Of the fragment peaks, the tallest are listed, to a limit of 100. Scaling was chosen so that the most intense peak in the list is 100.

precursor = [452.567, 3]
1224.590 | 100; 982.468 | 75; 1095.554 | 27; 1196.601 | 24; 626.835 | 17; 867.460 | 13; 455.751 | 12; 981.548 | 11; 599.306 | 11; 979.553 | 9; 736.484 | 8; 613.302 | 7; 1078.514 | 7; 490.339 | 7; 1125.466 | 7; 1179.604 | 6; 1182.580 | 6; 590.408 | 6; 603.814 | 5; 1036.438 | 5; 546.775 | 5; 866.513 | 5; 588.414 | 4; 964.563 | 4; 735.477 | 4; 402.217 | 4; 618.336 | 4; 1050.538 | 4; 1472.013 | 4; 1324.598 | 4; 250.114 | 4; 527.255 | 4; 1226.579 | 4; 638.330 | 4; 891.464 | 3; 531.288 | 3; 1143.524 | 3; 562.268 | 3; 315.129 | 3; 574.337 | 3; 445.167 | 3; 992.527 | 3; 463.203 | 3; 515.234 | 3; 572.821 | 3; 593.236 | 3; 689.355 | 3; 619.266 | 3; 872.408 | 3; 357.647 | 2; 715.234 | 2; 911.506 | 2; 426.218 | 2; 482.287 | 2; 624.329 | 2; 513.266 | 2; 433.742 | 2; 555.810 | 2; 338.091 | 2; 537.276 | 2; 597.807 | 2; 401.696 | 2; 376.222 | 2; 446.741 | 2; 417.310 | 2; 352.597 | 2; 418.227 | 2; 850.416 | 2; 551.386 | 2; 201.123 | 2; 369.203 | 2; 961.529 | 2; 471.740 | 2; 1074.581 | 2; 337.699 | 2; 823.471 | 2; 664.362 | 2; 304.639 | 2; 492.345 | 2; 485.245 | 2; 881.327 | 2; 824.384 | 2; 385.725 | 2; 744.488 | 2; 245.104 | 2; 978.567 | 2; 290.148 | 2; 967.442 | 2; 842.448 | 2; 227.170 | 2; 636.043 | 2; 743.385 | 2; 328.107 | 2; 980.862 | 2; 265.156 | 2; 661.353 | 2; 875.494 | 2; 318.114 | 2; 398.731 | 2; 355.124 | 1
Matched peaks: y10 2+ at 599.306 | b4 at 402.217 | b8 at 867.460 | b9 +D at 982.468 | b10 +L at 1095.554 | b11 +E at 1224.590 | y10-H2O at 1179.604 | b6-NH3 at 638.330 | b8-NH3 at 850.416 | b10-NH3 at 1078.514 | a11 at 1196.601
Proposed sequence: ASSRPRPDDLEI
Estimated probability: 0.95
Modifications: none
Backbone bonds with an ion: 6 of 11
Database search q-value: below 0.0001
From protein: Gap junction alpha-1 protein (GJA1, P17302)
Location: 371-382
Taxon: Homo sapiens
Order not shown by the fragments: A1-S2, S3-R4, P5-D8

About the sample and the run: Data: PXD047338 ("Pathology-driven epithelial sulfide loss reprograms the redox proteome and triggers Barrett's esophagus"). The sample was obtained from Homo sapiens. Protease for the digest: trypsin. Mass spectrometer used: timsTOF Pro 2.